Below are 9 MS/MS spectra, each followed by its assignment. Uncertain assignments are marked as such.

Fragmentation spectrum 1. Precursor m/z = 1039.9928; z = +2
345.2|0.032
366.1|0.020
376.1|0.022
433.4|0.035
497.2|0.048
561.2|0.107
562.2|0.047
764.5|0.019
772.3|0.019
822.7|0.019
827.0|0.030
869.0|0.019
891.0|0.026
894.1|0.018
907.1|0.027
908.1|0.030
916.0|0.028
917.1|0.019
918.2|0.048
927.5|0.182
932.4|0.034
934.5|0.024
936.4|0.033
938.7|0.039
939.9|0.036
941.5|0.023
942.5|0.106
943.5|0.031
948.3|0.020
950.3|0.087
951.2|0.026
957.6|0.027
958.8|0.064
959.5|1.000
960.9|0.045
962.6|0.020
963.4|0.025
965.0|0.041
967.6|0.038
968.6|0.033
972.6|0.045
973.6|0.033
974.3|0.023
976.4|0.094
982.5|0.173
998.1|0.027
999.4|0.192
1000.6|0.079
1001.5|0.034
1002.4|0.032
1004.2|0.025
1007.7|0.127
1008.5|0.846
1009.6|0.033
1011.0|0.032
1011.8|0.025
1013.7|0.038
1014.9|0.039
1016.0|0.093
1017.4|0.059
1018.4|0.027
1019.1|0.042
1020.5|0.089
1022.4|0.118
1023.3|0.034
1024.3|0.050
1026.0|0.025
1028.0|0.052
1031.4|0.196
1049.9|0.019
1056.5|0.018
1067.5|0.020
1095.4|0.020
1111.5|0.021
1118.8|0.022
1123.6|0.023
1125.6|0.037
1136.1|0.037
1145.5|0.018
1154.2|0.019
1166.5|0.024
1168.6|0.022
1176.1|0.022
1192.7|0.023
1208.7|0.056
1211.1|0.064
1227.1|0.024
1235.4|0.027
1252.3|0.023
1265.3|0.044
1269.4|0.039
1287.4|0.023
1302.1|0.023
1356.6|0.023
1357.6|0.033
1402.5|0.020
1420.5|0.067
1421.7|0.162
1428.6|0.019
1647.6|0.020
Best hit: unknown

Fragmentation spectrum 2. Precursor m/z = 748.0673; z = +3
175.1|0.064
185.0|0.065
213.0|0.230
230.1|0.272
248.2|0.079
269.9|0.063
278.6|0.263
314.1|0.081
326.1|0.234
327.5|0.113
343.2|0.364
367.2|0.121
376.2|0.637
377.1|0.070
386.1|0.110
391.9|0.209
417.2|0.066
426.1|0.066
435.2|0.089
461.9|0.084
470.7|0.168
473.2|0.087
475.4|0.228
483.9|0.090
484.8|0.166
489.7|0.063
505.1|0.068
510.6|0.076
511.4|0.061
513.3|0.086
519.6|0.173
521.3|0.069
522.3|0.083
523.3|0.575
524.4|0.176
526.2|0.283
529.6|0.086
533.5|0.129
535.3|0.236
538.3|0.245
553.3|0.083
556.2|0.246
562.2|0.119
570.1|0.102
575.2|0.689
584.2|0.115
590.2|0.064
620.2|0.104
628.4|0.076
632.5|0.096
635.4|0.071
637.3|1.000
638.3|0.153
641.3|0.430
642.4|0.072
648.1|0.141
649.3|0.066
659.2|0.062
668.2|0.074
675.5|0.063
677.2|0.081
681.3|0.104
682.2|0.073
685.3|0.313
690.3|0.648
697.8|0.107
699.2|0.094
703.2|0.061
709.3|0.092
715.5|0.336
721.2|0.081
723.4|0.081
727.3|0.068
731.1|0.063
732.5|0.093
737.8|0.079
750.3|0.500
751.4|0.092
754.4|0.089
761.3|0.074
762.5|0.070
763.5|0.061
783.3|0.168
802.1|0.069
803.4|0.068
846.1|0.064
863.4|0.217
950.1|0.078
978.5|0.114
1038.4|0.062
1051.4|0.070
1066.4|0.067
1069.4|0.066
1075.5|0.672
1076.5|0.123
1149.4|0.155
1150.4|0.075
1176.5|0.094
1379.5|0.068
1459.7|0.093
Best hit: (+229.16)-RS(+79.97)TEPSVTPDLLNFK(+229.16)
Chance of being right: 50%
Other contenders: (+229.16)-RST(+79.97)EPSVTPDLLNFK(+229.16), 45%
The peaks do not settle the modification site.
Source protein: Myosin phosphatase Rho-interacting protein (MPRIP, Q6WCQ1)
Assignments, assuming the first: 376.2 y1+ +K(+229.16), 523.3 y2+ +F, 637.3 y3+ +N, 750.3 y4+ +L, 863.4 y5+ +L, 978.5 y6+ +D, 489.7 y6++, 1075.5 y7+ +P, 538.3 y7++, 1176.5 y8+ +T, 1459.7 y11+ +PSV, 386.1 b1+ +(+229.16)-R, 553.3 b2+ +S(+79.97), 783.3 b4+ +TE, 1066.4 b7+ +PSV, 584.2 b8++ +T, 1379.5 b10+ +PD, 690.3 b10++, 803.4 b12++ +LL, 556.2 b3-H3PO4+, 278.6 b3-H3PO4++, 685.3 b4-H3PO4+, 343.2 b4-H3PO4++, 435.2 b6-H3PO4++, 1069.4 b8-H3PO4+, 535.3 b8-H3PO4++, 575.2 b8-H2O++, 641.3 b10-H3PO4++, 697.8 b11-H3PO4++, 737.8 b11-H2O++, 754.4 b12-H3PO4++, 391.9 b5-H3PO4++ or b4++, 715.5 precursor-H3PO4+++, 377.1 y1+ 13C, 524.4 y2+ 13C, 751.4 y4+ 13C, 1076.5 y7+ 13C

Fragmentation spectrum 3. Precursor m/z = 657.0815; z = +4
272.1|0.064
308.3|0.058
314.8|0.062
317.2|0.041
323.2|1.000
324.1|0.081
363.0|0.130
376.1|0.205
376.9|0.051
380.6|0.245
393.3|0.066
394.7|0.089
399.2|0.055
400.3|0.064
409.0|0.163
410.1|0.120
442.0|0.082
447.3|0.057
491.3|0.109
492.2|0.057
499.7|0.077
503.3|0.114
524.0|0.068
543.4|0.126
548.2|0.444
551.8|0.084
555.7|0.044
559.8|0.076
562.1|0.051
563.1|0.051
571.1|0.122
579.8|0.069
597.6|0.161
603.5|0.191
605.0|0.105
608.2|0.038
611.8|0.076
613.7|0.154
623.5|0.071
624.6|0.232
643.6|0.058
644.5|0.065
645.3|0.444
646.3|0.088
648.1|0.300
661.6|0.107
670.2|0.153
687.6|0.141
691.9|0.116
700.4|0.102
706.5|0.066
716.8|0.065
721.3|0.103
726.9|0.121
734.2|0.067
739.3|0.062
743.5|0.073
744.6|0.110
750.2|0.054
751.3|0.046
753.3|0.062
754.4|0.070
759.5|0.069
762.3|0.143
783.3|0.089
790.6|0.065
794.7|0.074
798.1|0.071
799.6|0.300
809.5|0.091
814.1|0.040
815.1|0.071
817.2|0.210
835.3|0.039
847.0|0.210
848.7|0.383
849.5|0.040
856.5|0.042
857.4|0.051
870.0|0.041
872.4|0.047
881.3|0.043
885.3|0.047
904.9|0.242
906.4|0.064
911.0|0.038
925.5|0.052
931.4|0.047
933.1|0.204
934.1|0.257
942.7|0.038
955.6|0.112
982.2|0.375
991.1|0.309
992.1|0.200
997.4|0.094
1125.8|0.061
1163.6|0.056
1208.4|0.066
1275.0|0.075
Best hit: (+229.16)-SSSS(+79.97)PELQTLQDILGDPGDK(+229.16)
Chance of being right: 60%
Other contenders: (+229.16)-SS(+79.97)SSPELQTLQDILGDPGDK(+229.16), 20%; (+229.16)-SSS(+79.97)SPELQTLQDILGDPGDK(+229.16), 15%
The peaks do not settle the modification site.
Source protein: Tuberin (TSC2, P49815)
Assignments, assuming the first: 376.1 y1+ +K(+229.16), 548.2 y3+ +GD, 645.3 y4+ +P, 323.2 y4++, 380.6 y5++ +D, 817.2 y6+ +G, 409.0 y6++, 700.4 y11++, 317.2 b1+ +(+229.16)-S, 997.4 b7+, 670.2 b10++ +QTL, 734.2 b11++ +Q, 848.7 b13++ +DI, 904.9 b14++ +L, 991.1 b16++ +GD, 1208.4 b9-H2O+, 799.6 b13-H3PO4++, 982.2 b16-H2O++, 491.3 y2+ or b3+, 376.9 y1+ 13C, 646.3 y4+ 13C

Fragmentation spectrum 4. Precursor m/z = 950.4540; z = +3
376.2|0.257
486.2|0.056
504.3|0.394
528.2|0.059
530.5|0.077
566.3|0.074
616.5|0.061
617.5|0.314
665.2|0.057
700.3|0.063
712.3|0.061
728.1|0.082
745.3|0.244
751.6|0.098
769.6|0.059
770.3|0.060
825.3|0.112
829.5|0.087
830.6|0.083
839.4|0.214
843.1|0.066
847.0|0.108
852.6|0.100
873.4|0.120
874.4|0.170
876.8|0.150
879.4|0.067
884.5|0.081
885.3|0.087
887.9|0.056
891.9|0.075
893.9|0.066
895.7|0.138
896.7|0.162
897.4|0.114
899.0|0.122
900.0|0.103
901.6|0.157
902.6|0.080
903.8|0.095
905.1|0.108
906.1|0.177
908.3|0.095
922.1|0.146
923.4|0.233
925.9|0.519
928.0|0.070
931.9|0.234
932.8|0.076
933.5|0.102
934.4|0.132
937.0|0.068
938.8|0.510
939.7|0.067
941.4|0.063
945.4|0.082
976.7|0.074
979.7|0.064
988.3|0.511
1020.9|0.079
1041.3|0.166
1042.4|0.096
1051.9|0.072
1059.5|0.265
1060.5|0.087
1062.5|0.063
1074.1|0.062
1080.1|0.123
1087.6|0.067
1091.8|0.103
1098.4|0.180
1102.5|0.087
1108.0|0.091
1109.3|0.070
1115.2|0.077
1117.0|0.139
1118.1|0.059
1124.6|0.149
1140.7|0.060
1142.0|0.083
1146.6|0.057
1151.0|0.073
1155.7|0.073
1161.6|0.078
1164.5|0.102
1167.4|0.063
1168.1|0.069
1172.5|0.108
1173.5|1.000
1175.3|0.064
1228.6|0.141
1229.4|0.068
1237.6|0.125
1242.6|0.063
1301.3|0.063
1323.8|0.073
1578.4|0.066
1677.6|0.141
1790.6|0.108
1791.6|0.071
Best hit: (+229.16)-S(+79.97)AEDLTDGSYDDVLNAEQLQK(+229.16)
Chance of being right: 85%
Other contenders: (+229.16)-SAEDLT(+79.97)DGSYDDVLNAEQLQK(+229.16), 10%
The peaks do not settle the modification site.
Modifications: a TMT 6/10/11-plex tag on the N-terminus, phosphorylation on S1 and a TMT 6/10/11-plex tag on K21
Elemental formula: C112[13C]8H192N27[15N]2O48P
Assignments, assuming the first: 376.2 y1+ +K(+229.16), 504.3 y2+ +Q, 617.5 y3+ +L, 745.3 y4+ +Q, 874.4 y5+ +E, 945.4 y6+ +A, 1059.5 y7+ +N, 1172.5 y8+ +L, 751.6 y11++ +DDV, 876.8 y13++ +SY, 905.1 y14++ +G, 712.3 b4+, 825.3 b5+ +L, 1041.3 b7+ +TD, 1098.4 b8+ +G, 1578.4 b12+, 1677.6 b13+ +V, 839.4 b13++, 1790.6 b14+ +L, 895.7 b14++, 988.3 b16++ +NA, 1117.0 b18++ +EQ, 1173.5 b19++ +L, 1237.6 b20++ +Q, 486.2 y2-H2O+, 908.3 b6-H2O+, 1087.6 b9-H3PO4+, 1167.4 b9-H2O+, 847.0 b14-H3PO4++, 903.8 b15-H3PO4++, 1108.0 b18-H2O++, 1124.6 b19-H3PO4++, 1164.5 b19-H2O++, 1228.6 b20-H2O++, 1042.4 b7+ 13C, 1060.5 y7+ 13C, 1791.6 b14+ 13C

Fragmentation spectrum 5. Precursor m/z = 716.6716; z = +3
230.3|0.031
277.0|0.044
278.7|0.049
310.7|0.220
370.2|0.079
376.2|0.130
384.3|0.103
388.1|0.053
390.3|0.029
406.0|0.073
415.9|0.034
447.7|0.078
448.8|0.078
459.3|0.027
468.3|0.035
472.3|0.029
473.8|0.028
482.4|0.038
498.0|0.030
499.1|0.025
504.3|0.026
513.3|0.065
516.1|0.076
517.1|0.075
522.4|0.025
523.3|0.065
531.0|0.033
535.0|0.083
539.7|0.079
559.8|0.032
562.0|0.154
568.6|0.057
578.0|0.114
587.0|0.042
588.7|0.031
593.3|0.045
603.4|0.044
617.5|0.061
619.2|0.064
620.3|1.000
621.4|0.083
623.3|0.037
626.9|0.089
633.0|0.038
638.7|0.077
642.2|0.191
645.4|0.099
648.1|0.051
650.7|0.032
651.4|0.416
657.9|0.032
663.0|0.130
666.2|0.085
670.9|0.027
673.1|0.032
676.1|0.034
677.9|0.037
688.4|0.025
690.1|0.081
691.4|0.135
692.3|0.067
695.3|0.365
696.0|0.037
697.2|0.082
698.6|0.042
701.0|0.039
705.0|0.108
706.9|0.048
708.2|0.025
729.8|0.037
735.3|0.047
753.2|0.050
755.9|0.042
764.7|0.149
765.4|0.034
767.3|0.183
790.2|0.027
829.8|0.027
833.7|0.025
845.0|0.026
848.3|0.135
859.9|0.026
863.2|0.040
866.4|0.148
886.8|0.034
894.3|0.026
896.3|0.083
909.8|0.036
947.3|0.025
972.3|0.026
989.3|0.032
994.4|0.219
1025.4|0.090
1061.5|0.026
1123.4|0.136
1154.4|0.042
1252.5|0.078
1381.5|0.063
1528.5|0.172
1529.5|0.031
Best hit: (+229.16)-S(+79.97)APTSLQEEEM(+15.99)PM(+15.99)K(+229.16)
Chance of being right: 75%
Other contenders: (+229.16)-SAPT(+79.97)SLQEEEM(+15.99)PM(+15.99)K(+229.16), 20%
The peaks do not settle the modification site.
Source protein: Solute carrier family 22 member 7 (SLC22A7, Q9Y694)
Assignments, assuming the first: 376.2 y1+ +K(+229.16), 523.3 y2+ +M(+15.99), 620.3 y3+ +P, 310.7 y3++, 767.3 y4+ +M(+15.99), 384.3 y4++, 896.3 y5+ +E, 1025.4 y6+ +E, 666.2 b4+, 753.2 b5+ +S, 866.4 b6+ +L, 994.4 b7+ +Q, 1123.4 b8+ +E, 562.0 b8++, 1252.5 b9+ +E, 626.9 b9++, 1381.5 b10+ +E, 691.4 b10++, 1528.5 b11+ +M(+15.99), 764.7 b11++, 886.8 b13++ +PM(+15.99), 370.2 b2-H3PO4+, 735.3 b5-H2O+, 848.3 b6-H2O+, 578.0 b9-H3PO4++ or y7++, 642.2 y8++ or b10-H3PO4++, 621.4 y3+ 13C, 1529.5 b11+ 13C

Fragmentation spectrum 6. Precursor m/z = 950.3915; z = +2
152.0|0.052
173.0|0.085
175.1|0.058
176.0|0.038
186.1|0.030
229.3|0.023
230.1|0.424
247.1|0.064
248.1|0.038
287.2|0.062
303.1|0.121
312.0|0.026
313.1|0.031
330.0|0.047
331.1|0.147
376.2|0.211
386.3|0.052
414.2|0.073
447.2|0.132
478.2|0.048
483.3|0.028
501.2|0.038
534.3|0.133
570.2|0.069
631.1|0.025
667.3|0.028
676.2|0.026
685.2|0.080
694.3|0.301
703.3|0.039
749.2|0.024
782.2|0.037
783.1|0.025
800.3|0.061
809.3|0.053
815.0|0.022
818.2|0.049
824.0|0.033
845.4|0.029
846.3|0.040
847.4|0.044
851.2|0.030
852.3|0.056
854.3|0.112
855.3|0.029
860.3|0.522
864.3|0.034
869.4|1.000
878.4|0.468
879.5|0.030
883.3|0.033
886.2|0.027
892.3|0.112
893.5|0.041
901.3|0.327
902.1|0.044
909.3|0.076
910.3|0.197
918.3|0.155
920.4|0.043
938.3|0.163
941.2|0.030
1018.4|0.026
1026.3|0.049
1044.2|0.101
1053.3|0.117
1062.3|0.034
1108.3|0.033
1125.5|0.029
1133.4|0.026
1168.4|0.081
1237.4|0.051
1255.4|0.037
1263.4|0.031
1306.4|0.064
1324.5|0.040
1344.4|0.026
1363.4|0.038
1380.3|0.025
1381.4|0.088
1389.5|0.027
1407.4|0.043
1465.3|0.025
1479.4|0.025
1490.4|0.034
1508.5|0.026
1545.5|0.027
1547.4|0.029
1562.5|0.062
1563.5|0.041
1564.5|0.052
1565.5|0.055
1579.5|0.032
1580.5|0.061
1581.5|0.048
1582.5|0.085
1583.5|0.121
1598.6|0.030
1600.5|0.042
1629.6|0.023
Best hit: (+229.16)-TM(+15.99)S(+79.97)SDDEDC(+57.02)SAK(+229.16)
Chance of being right: 70%
Other contenders: (+229.16)-TM(+15.99)SS(+79.97)DDEDC(+57.02)SAK(+229.16), 30%
The peaks do not settle the modification site.
Source protein: Integrator complex subunit 10 (INTS10, Q9NVR2)
Assignments, assuming the first: 376.2 y1+ +K(+229.16), 447.2 y2+ +A, 534.3 y3+ +S, 694.3 y4+ +C(+57.02), 809.3 y5+ +D, 938.3 y6+ +E, 1053.3 y7+ +D, 1168.4 y8+ +D, 1255.4 y9+ +S, 331.1 b1+ +(+229.16)-T, 478.2 b2+ +M(+15.99), 847.4 b5+ +S(+79.97)SD, 676.2 y4-H2O+, 920.4 y6-H2O+, 1237.4 y9-H2O+, 1324.5 y10-H3PO4+, 749.2 b5-H3PO4+, 864.3 b6-H3PO4+, 1108.3 b8-H3PO4+, 303.1 a1+, 901.3 precursor-H3PO4++

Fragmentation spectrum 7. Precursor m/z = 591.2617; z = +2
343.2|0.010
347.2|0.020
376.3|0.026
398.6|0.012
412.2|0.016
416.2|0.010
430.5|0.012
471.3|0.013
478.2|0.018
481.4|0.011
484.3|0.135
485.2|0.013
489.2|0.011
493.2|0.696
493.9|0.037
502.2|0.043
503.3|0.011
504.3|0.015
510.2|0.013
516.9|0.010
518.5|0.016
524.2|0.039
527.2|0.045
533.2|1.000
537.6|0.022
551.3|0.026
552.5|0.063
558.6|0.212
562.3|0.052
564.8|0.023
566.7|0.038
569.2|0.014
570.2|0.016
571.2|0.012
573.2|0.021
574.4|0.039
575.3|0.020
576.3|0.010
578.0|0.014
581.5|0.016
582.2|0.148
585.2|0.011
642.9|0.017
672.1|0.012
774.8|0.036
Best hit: unidentified

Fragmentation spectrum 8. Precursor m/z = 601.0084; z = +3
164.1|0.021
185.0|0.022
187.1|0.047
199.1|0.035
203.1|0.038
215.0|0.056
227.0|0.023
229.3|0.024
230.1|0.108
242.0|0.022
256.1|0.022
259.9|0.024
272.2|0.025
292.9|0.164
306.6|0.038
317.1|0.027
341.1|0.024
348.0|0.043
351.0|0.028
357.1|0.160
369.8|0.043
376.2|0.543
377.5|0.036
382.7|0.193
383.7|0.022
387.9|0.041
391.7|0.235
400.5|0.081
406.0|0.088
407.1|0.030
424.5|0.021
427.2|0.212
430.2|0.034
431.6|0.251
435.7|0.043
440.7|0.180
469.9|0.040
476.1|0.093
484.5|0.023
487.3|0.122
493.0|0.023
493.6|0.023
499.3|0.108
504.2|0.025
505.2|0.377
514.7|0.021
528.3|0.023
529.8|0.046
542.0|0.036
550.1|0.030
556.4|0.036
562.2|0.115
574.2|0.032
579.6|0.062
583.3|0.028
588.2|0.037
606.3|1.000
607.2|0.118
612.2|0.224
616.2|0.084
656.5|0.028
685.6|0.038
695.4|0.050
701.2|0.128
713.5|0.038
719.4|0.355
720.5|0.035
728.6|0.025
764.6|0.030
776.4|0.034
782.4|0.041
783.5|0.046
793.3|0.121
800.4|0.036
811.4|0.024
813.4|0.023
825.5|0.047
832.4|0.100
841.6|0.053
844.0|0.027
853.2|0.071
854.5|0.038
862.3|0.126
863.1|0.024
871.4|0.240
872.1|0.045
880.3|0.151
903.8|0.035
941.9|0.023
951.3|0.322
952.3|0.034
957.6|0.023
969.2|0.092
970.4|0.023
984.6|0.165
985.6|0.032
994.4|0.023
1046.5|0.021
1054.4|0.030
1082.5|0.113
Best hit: (+229.16)-SIS(+79.97)ITSALLTEK(+229.16)
Chance of being right: 95%
Modifications: a TMT 6/10/11-plex tag on the N-terminus, phosphorylation on S3 and a TMT 6/10/11-plex tag on K12
Elemental formula: C71[13C]8H140N15[15N]2O27P
Source protein: CAP-Gly domain-containing linker protein 1 (CLIP1, P30622)
Assignments: 376.2 y1+ +K(+229.16), 505.2 y2+ +E, 606.3 y3+ +T, 719.4 y4+ +L, 832.4 y5+ +L, 317.1 b1+ +(+229.16)-S, 430.2 b2+ +I, 811.4 b5+ +S(+79.97)IT, 1082.5 b8+ +SAL, 499.3 b3-H3PO4+, 612.2 b4-H3PO4+, 793.3 b5-H2O+, 800.4 b6-H3PO4+, 880.3 b6-H2O+, 440.7 b6-H2O++, 871.4 b7-H3PO4+, 951.3 b7-H2O+, 984.6 b8-H3PO4+, 607.2 y3+ 13C, 720.5 y4+ 13C, 952.3 b7-H2O+ 13C, 985.6 b8-H3PO4+ 13C

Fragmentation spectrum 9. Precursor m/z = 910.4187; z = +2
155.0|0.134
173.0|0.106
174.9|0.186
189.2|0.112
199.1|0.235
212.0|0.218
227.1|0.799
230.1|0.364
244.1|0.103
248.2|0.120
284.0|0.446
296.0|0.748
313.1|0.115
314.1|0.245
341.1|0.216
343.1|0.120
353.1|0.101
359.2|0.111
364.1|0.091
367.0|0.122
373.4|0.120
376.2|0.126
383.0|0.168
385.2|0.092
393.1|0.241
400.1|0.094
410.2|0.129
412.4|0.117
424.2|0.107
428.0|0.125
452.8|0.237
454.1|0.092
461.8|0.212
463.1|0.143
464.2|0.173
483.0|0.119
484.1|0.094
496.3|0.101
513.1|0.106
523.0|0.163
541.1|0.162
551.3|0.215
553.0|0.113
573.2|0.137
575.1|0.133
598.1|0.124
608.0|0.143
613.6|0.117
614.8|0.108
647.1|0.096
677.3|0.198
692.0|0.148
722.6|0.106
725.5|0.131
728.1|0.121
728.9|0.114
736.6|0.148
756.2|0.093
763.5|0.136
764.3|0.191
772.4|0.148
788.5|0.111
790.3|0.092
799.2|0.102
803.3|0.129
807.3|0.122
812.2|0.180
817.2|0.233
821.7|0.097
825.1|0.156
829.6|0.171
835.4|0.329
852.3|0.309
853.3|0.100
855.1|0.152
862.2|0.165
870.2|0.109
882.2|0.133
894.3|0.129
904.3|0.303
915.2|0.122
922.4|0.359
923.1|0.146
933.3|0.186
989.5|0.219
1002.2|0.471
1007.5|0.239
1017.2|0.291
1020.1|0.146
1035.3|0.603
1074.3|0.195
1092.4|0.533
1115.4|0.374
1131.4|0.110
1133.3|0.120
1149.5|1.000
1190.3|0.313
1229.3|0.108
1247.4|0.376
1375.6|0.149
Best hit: (+229.16)-YASGS(+79.97)SASLGGPESAVA
Chance of being right: 80%
Other contenders: (+229.16)-YASGSS(+79.97)ASLGGPESAVA, 15%
The peaks do not settle the modification site.
Source protein: Plectin (PLEC, Q15149)
Assignments, assuming the first: 189.2 y2+ +VA, 573.2 y6+, 393.1 b1+ +(+229.16)-Y, 464.2 b2+ +A, 551.3 b3+ +S, 862.2 b6+ +GS(+79.97)S, 933.3 b7+ +A, 1133.3 b9+ +SL, 1190.3 b10+ +G, 1247.4 b11+ +G, 677.3 b5-H3PO4+, 764.3 b6-H3PO4+, 835.4 b7-H3PO4+, 915.2 b7-H2O+, 922.4 b8-H3PO4+, 1002.2 b8-H2O+, 1035.3 b9-H3PO4+, 1115.4 b9-H2O+, 1092.4 b10-H3PO4+, 1149.5 b11-H3PO4+, 1375.6 b13-H3PO4+

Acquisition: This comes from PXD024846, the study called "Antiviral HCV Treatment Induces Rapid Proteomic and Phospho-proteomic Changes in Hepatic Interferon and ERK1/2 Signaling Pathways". The origin of the sample is Homo sapiens. Source instrument: Orbitrap Fusion. Low-resolution MS/MS; allow 0.5 m/z on fragment masses.